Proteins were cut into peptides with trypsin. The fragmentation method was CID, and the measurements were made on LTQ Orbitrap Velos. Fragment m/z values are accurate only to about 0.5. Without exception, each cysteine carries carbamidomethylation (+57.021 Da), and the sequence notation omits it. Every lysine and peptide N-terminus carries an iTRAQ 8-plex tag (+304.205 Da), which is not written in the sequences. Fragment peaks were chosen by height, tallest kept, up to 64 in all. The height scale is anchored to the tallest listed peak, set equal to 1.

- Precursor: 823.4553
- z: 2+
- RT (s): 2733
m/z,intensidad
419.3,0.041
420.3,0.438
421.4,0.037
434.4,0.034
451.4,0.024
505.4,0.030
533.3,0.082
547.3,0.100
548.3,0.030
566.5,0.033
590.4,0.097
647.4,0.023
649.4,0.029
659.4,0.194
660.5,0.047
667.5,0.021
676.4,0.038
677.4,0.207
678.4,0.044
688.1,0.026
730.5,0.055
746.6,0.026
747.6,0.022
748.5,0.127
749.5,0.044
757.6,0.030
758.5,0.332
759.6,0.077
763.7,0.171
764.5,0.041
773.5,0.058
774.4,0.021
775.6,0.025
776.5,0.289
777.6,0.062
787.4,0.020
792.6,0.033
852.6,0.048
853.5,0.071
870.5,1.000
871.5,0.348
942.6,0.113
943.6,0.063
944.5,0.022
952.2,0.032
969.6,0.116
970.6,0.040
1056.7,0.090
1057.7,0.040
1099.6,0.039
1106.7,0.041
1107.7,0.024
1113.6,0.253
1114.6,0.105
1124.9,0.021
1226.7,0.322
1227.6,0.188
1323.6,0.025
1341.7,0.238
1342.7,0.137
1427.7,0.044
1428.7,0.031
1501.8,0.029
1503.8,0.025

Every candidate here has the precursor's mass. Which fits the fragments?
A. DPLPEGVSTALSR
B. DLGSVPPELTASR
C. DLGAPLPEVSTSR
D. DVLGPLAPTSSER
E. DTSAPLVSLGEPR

Answer: B

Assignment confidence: 99%
Annotation:
y8 870.5
b1 420.3
y8 13C 871.5
b5-H2O 758.5
y12 1226.7
b5 776.5
y11 1113.6
b4 677.4
b4-H2O or y6-NH3 659.4
y12 13C 1227.6
a5 748.5
y9 969.6
a7 942.6
y11 13C 1114.6
y5 547.3
b3 590.4
y10 1056.7
b2 533.3
b5-H2O 13C 759.6
y8-NH3 853.5
b5 13C 777.6
y7 773.5
y8-H2O 852.6
b4 13C 678.4
y10 13C 1057.7
b7 970.6
b8 1099.6
y6 676.4
b1 13C 421.4
y4 434.4
a2 505.4
y5 13C 548.3
a4 649.4
y7 13C 774.4